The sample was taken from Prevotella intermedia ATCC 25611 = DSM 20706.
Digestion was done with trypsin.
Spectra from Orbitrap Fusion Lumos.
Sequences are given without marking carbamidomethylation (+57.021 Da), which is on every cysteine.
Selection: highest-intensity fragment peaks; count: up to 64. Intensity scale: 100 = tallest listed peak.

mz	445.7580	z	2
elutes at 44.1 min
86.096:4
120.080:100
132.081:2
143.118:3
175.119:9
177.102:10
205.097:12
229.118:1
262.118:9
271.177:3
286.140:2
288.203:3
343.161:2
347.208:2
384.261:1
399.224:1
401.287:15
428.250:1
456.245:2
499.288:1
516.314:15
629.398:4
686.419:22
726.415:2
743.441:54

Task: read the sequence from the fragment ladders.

Precursor m/z 445.7580, charge 2+, neutral mass 889.501 Da.

From the C-terminus, the y series, with water plus one proton (19.018) as its origin:
y1 175.119: +156.101 = R
y2 288.203: +113.084 = L/I
y3 401.287: +113.084 = L/I
y4 516.314: +115.027 = D
y5 629.398: +113.084 = L/I
y6 686.419: +57.021 = G
y7 743.441: +57.022 = G
Beyond the last y ion, up to the whole peptide (MH+): 147.07 = F

Beginning at a proton (1.007), read the b ions from the N-terminus:
b2 205.097: +204.090 = a gap that could be F + G
b3 262.118: +57.021 = G

Match = FGGLDLLR, mass (calc.) = 889.502 Da. Telling L from I takes more than these masses.

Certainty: 0.99
Fragment ions:
- immonium L/I, 86.096
- immonium F, 120.080
- y1, 175.119
- a2, 177.102
- b2, 205.097
- int LD, 229.118
- b3, 262.118
- y2-NH3, 271.177
- int GLD, 286.140
- y2, 288.203
- int GGLD, 343.161
- y3-NH3, 384.261
- int GLDL, 399.224
- y3, 401.287
- y4-NH3, 499.288
- y4, 516.314
- y5, 629.398
- y6, 686.419
- y7-NH3, 726.415
- y7, 743.441